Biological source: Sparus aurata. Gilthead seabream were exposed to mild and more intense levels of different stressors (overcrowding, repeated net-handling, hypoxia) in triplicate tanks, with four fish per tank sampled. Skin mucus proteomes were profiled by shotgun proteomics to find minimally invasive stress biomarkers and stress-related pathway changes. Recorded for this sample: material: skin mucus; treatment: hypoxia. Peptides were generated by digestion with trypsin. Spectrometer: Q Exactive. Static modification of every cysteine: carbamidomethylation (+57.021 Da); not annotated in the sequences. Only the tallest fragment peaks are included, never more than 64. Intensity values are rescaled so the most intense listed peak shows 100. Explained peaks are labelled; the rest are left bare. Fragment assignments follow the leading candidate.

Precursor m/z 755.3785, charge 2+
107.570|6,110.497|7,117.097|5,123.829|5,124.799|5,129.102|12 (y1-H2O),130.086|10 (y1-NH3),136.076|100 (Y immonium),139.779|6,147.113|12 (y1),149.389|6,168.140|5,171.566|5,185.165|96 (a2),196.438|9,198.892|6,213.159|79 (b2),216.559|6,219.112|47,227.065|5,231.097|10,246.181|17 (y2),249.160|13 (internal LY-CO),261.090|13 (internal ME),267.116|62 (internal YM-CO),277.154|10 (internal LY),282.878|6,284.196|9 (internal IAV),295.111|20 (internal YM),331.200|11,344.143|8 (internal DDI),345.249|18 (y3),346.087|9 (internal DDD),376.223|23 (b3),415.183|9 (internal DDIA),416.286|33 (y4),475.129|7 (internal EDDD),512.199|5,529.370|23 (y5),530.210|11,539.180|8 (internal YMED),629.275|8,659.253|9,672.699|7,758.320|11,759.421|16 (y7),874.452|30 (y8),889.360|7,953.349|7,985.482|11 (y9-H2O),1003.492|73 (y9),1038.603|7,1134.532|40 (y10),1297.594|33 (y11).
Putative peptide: VLYMEDDDIAVVK (99%)
Mods: none; Calculated monoisotopic mass: 1508.7432 Da; Mass error: -0.5 ppm; Backbone bonds with an ion: 10 of 12; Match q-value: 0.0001; Measured neutral mass: 1508.742 Da; Residues the ladder does not order: V1-L2